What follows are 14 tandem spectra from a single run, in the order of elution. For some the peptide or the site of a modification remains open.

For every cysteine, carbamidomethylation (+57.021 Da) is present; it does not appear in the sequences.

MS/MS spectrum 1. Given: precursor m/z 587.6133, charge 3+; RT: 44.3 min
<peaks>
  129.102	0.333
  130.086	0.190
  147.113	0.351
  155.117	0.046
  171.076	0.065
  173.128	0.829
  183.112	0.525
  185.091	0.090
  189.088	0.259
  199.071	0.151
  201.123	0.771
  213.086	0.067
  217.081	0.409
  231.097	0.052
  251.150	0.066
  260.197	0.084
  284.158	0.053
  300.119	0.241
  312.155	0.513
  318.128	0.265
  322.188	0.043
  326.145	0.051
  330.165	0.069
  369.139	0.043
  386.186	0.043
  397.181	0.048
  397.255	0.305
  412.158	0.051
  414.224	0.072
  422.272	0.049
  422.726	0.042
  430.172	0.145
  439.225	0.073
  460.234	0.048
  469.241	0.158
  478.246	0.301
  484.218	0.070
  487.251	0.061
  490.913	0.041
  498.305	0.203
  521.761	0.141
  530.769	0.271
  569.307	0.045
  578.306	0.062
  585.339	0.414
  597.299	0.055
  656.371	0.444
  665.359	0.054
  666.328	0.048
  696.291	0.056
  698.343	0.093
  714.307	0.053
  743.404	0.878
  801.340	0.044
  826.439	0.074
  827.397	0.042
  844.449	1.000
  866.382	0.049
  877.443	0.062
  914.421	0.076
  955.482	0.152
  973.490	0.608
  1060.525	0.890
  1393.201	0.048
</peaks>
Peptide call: EYHPDKNPDAGDKFK (prob. 90%)
Share of listed intensity explained: 11%
Order not shown by the fragments: E1-H3, P4-N7, P8-D9, A10-D12, K13-F14
Explained peaks: {"y1": 147.11, "y1-H2O": 129.10, "y1-NH3": 130.09, "b3": 430.17, "y8^2": 439.23, "y8": 877.44, "y6": 665.36, "b3-H2O": 412.16, "b7-H2O": 866.38, "y3": 422.27, "y12^2": 666.33}
Likely also present: ISETSASTHIK/2 at m/z 587.31, with b2 201.12, y2 260.20, b3 330.17, y3 397.26, y4 498.31, y5 585.34, y6 656.37, y7 743.40, y8 844.45, b9 914.42, y9 973.49, y10 1060.53

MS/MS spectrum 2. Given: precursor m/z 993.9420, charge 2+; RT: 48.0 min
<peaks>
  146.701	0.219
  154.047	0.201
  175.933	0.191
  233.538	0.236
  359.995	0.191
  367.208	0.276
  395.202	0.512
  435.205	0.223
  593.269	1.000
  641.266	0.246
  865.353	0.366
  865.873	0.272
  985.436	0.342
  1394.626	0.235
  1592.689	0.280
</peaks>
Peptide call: TGVHHYGGDNNELGTACGK (prob. 60%); alternatively something unlisted (prob. 40%)
Explained peaks: {"y6": 593.27, "b4": 395.20, "parent-NH3^2": 985.44, "y15": 1592.69, "a4": 367.21, "b12^2": 641.27, "b13": 1394.63, "y4": 435.21}

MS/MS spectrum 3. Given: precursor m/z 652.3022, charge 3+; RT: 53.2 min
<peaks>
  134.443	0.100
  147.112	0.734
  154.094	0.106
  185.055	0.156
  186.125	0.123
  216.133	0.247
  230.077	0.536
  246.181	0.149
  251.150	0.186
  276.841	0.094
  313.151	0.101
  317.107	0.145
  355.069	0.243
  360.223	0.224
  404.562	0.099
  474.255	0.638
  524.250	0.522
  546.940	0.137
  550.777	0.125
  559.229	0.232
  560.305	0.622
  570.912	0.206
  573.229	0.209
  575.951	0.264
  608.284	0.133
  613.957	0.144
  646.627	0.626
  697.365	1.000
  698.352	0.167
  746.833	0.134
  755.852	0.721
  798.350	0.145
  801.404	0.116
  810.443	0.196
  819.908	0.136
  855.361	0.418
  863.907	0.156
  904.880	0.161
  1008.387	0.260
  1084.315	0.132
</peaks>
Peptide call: DNSKDTTMDHLHAENVK (prob. 99%)
Share of listed intensity explained: 70%
Order not shown by the fragments: D5-D9, A13-E14
Explained peaks: {"y6": 697.37, "y1": 147.11, "y13^2": 755.85, "y8^2": 474.26, "parent-NH3^3": 646.63, "y5": 560.31, "b2": 230.08, "b15^2": 855.36, "b9": 1008.39, "SK internal": 216.13, "y3": 360.22, "b10^2": 573.23, "y7": 810.44, "HL internal": 251.15, "b16^2": 904.88, "y2": 246.18, "b14^2": 798.35, "b3": 317.11, "y16^3": 613.96, "y14^2": 819.91, "y13-H2O^2": 746.83}

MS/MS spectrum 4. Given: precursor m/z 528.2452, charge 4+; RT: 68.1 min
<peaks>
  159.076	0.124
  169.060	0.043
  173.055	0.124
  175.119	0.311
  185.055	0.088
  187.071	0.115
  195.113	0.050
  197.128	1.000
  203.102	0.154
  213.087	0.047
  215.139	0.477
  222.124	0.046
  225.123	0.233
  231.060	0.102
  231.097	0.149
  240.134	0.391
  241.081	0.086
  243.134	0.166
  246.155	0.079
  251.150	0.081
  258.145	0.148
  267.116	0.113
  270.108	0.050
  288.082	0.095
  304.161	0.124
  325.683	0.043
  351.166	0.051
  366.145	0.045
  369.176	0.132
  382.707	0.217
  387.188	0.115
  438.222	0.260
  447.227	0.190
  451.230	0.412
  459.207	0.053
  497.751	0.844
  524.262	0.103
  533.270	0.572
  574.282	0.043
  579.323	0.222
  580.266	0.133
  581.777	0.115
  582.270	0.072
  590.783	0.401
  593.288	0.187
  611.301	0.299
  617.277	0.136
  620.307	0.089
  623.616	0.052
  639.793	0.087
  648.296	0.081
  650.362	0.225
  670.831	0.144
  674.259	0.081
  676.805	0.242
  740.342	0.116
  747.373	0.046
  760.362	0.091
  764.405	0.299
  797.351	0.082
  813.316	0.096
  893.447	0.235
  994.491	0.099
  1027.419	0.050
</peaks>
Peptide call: ELEKEEGDDATENAKFER (prob. 99%)
Share of listed intensity explained: 75%
Order not shown by the fragments: E1-L2, K4-E6
Explained peaks: {"y8^2": 497.75, "y9^2": 533.27, "a2": 215.14, "y3": 451.23, "y10^2": 590.78, "EK-H2O internal": 240.13, "y1": 175.12, "b5-H2O": 611.30, "y6": 764.41, "y7-H2O^2": 438.22, "y12^2": 676.81, "y7": 893.45, "b2-H2O": 225.12, "y5": 650.36, "y4": 579.32, "y6^2": 382.71, "y7^2": 447.23, "b2": 243.13, "TE-CO internal": 203.10, "TE internal": 231.10, "EK internal": 258.15, "y15^3": 580.27, "EKE-H2O internal": 369.18, "EG-CO internal": 159.08, "y2": 304.16, "GD internal": 173.06, "b6-H2O": 740.34, "EG internal": 187.07, "EKE internal": 387.19, "y10-H2O^2": 581.78, "y9-H2O^2": 524.26, "DD internal": 231.06, "y8": 994.49, "GDD internal": 288.08, "y11^2": 648.30, "y10-NH3^2": 582.27, "b9-H2O": 1027.42, "TE-H2O internal": 213.09, "y6-NH3": 747.37, "EG-H2O internal": 169.06, "y5^2": 325.68}

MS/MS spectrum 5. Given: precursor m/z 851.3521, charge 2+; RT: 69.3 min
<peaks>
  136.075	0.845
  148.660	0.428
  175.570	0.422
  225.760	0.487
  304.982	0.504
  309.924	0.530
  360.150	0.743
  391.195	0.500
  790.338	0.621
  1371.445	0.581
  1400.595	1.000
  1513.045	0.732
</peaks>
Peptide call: SSQGYNSTSSDSYYR (prob. 60%); alternatively something unlisted (prob. 40%)
Explained peaks: {"immonium Y": 136.08, "b4": 360.15, "y6": 790.34}

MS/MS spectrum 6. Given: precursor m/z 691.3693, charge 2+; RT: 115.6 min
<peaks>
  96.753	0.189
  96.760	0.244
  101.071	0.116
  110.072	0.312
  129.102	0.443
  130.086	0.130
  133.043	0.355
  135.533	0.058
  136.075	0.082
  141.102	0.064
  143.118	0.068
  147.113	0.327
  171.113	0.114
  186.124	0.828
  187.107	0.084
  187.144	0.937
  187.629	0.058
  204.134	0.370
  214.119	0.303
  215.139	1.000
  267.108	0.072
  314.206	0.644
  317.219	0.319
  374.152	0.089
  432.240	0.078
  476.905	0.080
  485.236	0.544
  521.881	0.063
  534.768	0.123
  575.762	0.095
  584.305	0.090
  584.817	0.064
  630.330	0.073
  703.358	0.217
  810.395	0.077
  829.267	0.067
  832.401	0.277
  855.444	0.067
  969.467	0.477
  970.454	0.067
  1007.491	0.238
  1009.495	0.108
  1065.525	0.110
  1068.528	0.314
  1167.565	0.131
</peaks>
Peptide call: TIVVHEGVDDLGK (prob. 99%)
Share of listed intensity explained: 75%
Order not shown by the fragments: T1-I2, G7-D9
Explained peaks: {"b2": 215.14, "a2": 187.14, "y2-H2O": 186.12, "b3": 314.21, "y9^2": 485.24, "y9": 969.47, "y1-H2O": 129.10, "y2": 204.13, "y1": 147.11, "y3": 317.22, "y10": 1068.53, "immonium H": 110.07, "y8": 832.40, "y7": 703.36, "y1-NH3": 130.09, "y10^2": 534.77, "LG internal": 171.11, "b10": 1065.53, "y11^2": 584.31, "y2-NH3": 187.11, "y4": 432.24, "HE internal": 267.11, "LG-CO internal": 143.12}

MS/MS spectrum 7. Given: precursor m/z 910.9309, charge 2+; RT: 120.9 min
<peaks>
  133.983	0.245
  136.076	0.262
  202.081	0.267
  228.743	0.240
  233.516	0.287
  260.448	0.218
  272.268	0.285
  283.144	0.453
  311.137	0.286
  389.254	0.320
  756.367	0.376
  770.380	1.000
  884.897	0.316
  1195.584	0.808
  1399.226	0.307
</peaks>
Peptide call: FYSNNPSQLHEDITR (prob. 90%)
Share of listed intensity explained: 60%
Order not shown by the fragments: F1-Y2, S3-N5, P6-L9, H10-D12, I13-R15
Explained peaks: {"y6": 770.38, "y10": 1195.58, "a2": 283.14, "y3": 389.25, "b2": 311.14, "SN internal": 202.08, "immonium Y": 136.08}

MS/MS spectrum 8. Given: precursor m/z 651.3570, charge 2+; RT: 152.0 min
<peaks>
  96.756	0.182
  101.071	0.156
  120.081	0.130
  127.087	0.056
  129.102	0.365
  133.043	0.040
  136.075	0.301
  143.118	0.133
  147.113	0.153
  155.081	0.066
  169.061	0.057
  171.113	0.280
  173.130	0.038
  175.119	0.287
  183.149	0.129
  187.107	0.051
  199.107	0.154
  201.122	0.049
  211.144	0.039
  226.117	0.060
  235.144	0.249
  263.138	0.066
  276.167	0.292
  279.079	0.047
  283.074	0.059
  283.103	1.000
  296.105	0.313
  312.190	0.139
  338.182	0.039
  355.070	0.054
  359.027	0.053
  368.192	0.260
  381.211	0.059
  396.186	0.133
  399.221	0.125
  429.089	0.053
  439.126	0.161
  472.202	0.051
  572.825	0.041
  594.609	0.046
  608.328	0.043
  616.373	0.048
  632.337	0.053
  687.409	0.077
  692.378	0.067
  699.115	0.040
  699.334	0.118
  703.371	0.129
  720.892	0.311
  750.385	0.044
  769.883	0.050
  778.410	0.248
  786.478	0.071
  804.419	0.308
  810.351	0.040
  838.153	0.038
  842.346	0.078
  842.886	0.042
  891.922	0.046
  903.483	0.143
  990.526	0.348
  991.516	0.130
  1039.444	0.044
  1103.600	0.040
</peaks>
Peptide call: TPISVTAIQDTR (prob. 99%)
Share of listed intensity explained: 29%
Order not shown by the fragments: T1-P2, I8-D10
Explained peaks: {"y9": 990.53, "y7": 804.42, "y2": 276.17, "y1": 175.12, "a2": 171.11, "immonium Q": 101.07, "b2": 199.11, "y8": 903.48, "b3": 312.19, "y6": 703.37, "b4": 399.22, "b4-H2O": 381.21, "y5": 632.34, "y10": 1103.60}

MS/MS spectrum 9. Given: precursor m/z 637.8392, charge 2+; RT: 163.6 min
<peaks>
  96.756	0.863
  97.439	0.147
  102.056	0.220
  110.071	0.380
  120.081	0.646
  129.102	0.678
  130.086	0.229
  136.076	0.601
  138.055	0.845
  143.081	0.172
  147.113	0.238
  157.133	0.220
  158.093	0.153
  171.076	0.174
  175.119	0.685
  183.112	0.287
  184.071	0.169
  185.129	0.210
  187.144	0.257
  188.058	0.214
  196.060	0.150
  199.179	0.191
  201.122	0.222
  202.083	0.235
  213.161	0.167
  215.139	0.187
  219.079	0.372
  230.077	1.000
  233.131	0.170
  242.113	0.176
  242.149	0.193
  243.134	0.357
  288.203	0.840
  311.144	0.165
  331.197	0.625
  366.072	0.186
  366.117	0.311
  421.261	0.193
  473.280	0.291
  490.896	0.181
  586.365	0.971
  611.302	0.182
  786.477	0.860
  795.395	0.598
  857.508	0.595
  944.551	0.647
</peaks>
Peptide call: NDTSATVLANLR (prob. 99%)
Share of listed intensity explained: 36%
Order not shown by the fragments: N1-D2, T6-V7, A9-N10
Explained peaks: {"b2": 230.08, "y5": 586.37, "y7": 786.48, "y2": 288.20, "y1": 175.12, "y9": 944.55, "y8": 857.51, "y4": 473.28, "a2": 202.08, "y1-NH3": 158.09}

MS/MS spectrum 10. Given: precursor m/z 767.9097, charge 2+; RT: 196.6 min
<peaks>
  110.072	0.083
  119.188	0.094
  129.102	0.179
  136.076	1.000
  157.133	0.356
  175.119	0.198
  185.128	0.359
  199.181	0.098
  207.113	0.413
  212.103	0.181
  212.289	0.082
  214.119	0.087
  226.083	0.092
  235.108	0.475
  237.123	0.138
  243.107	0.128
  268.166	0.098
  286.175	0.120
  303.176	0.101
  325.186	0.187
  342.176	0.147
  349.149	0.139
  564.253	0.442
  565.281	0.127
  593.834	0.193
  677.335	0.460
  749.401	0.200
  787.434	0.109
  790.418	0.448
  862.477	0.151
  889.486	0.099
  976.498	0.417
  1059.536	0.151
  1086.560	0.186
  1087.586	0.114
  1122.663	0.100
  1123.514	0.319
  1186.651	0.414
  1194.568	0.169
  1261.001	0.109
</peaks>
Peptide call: YANPNLIAITTESK (prob. 90%)
Share of listed intensity explained: 41%
Order not shown by the fragments: Y1-A2, P4-L6, A8-I9, T10-K14
Explained peaks: {"immonium Y": 136.08, "b2": 235.11, "y11": 1186.65, "a2": 207.11, "y7": 749.40, "y11^2": 593.83, "PNL internal": 325.19, "y1-H2O": 129.10, "y8": 862.48, "b3": 349.15, "y5": 565.28, "AIT internal": 286.18, "AIT-H2O internal": 268.17}
Likely also present: VNQAM[Oxidation]WLLCTGAR/2 at m/z 768.37, with y1 175.12, b2 214.12, y3 303.18, b3 342.18, y5 564.25, y6 677.34, y7 790.42, y8 976.50, y10 1194.57

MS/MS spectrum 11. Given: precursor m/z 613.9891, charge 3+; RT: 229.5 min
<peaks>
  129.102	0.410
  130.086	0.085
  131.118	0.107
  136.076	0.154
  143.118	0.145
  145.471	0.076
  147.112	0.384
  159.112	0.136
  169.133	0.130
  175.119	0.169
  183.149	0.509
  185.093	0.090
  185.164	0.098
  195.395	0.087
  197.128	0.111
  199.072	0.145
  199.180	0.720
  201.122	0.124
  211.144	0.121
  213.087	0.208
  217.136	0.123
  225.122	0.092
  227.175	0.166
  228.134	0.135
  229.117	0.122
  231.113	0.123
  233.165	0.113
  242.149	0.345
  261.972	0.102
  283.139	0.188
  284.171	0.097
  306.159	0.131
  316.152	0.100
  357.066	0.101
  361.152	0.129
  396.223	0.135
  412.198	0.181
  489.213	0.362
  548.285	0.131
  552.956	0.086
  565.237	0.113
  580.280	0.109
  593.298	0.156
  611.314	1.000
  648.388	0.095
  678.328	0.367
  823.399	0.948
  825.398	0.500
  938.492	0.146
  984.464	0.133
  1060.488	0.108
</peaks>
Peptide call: ILQFSSVELPDPETHK (prob. 90%)
Share of listed intensity explained: 41%
Order not shown by the fragments: Q3-L9, P10-D11, P12-T14
Explained peaks: {"y5": 611.31, "y7": 823.40, "a2": 199.18, "y1-H2O": 129.10, "y1": 147.11, "y7^2": 412.20, "b2": 227.18, "y5-H2O": 593.30, "y5^2": 306.16, "SVE internal": 316.15, "y2": 284.17, "y1-NH3": 130.09}

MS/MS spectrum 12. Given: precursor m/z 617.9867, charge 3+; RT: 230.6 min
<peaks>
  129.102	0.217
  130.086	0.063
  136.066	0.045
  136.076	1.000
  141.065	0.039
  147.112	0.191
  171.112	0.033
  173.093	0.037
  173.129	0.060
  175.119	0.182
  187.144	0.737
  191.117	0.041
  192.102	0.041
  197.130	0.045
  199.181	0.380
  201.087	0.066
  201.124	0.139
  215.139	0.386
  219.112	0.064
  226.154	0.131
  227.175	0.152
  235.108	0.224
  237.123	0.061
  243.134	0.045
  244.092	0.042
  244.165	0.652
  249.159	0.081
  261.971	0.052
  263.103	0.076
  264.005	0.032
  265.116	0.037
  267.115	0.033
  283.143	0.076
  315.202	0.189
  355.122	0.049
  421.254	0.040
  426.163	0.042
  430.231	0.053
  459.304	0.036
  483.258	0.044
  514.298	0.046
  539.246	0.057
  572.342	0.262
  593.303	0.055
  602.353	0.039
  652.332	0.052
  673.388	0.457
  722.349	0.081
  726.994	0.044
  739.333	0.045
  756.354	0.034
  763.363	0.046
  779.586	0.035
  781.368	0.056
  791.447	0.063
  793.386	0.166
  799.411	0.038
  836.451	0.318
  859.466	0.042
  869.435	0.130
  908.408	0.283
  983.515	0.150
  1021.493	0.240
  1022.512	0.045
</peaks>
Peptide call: IIANEGAEAFYTGSLAPK (prob. 90%)
Share of listed intensity explained: 58%
Order not shown by the fragments: A3-A9, G13-L15
Explained peaks: {"immonium Y": 136.08, "y2": 244.17, "y7": 673.39, "a2": 199.18, "y8": 836.45, "y6": 572.34, "y1-H2O": 129.10, "y1": 147.11, "y3": 315.20, "b2": 227.18, "y9": 983.52, "SL internal": 201.12, "y2-H2O": 226.15, "b9": 869.44, "y5-H2O^2": 249.16, "AE internal": 201.09, "AF internal": 219.11, "y1-NH3": 130.09, "YT-CO internal": 237.12, "SL-CO internal": 173.13, "b8-NH3": 781.37, "b7-NH3": 652.33, "y9-H2O^2": 483.26, "NE internal": 244.09, "AF-CO internal": 191.12, "AE-CO internal": 173.09, "YT internal": 265.12}

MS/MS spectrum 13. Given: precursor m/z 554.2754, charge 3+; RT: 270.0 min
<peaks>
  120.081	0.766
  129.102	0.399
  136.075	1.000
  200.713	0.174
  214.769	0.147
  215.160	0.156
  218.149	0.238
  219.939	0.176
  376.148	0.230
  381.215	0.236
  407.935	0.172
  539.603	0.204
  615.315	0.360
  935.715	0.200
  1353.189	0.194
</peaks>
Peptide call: DPYVETELVYAYAK (prob. 90%)
Share of listed intensity explained: 53%
Order not shown by the fragments: D1-Y3, V4-V9, Y10-A11, A13-K14
Explained peaks: {"immonium Y": 136.08, "y1-H2O": 129.10, "y5": 615.32, "y2": 218.15, "y3": 381.22, "b3": 376.15}

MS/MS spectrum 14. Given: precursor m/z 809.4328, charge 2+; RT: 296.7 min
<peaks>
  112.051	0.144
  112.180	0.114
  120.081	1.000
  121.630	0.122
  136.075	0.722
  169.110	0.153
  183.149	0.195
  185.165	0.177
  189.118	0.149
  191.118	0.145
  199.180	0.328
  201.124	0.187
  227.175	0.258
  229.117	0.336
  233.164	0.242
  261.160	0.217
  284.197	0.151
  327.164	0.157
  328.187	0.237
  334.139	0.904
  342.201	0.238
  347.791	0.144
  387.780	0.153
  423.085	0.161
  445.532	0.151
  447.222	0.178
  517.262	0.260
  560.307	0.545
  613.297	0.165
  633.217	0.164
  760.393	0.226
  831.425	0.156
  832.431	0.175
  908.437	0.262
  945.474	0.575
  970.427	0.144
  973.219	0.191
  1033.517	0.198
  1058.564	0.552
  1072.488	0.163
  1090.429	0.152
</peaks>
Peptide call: FADLLINAATNEGLR (prob. 90%)
Share of listed intensity explained: 42%
Order not shown by the fragments: F1-D3, A9-R15
Explained peaks: {"immonium F": 120.08, "b3": 334.14, "y9": 945.47, "y10": 1058.56, "b5": 560.31, "DLL internal": 342.20, "y7": 760.39, "b4": 447.22, "y8": 831.43, "a2": 191.12}

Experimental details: The sample originates from Trichoplax sp. H2. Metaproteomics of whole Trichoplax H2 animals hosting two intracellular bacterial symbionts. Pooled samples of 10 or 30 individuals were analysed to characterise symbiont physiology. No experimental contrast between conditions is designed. Experimental condition: material: whole animals. The protein sample was treated with trypsin for digestion. MS instrument: Q Exactive | fragmentation: HCD.